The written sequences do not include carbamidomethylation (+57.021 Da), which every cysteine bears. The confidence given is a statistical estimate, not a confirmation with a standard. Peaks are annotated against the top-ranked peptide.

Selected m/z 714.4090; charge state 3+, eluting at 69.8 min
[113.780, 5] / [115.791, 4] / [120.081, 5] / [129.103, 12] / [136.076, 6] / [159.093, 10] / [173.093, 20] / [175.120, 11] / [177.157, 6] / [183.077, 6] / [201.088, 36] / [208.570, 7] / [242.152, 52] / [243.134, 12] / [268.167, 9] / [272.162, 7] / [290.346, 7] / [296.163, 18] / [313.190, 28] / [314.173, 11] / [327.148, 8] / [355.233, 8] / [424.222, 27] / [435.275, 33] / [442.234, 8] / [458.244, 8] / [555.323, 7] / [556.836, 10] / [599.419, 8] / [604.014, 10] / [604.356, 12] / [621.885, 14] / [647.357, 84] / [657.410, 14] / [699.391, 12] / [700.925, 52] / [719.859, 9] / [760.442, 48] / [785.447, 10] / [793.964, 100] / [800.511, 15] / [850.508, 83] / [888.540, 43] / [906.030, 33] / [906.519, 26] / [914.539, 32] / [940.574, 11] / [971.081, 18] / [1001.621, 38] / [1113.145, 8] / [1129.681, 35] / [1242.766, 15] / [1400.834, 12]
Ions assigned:
y1: 175.12
y3: 435.28
y5: 647.36
y6: 760.44
y7: 888.54
y8: 1001.62
y9: 1129.68
y10: 1242.77
y10++: 621.89
y11++: 657.41
y12: 1400.83
y12++: 700.93
y13++: 793.96
y14++: 850.51
y15++: 914.54
y16++: 971.08
b2: 201.09
b3: 314.17
b4: 442.23
b5: 555.32
y9-NH3++: 556.84
y13-NH3++: 785.45
y15-NH3++: 906.03
b2-H2O: 183.08
b3-H2O: 296.16
b4-H2O: 424.22
a2: 173.09
int. LQ: 242.15
int. SAL: 272.16
int. ALQ: 313.19
int. LWSA: 458.24
immonium F: 120.08
immonium W: 159.09
Potential peptides:
* EALQLWSALQLKIPDLFR - 0.99
PTMs: none
Chemical formula: C101H161N25O26
Monoisotopic mass: 2140.2045 Da
Precursor error: +0.3 ppm
Intensity explained: 83%
Bond coverage: 14 of 17
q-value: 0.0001
From protein: Ketosamine-3-kinase (FN3KRP, Q9HA64)
Position in protein: 188-205
Protein's organism: Homo sapiens
Precursor neutral mass: 2140.205 Da
Order not shown by the fragments: E1-A2, P14-D15, L16-F17

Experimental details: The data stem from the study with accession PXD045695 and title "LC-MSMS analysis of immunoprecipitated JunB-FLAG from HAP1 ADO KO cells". The biological source of the sample is Homo sapiens. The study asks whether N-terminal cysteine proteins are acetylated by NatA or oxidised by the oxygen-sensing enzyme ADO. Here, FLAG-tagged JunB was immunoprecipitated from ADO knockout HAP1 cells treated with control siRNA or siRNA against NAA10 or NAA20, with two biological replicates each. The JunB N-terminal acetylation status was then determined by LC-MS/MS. The sample: strain: HAP1; material: cells; genotype: ADO knockout, transfected with JUNB-FLAG plasmid; health: chronic myelogenous leukemia derived cell line; treatment: non-targeting control siRNA; dose: 25 nM siRNA; medium: IMDM; extract: JUNB-FLAG immunoprecipitation (Flag-Trap), Arg-C digest. Instrument: Orbitrap Eclipse (fragmentation by HCD).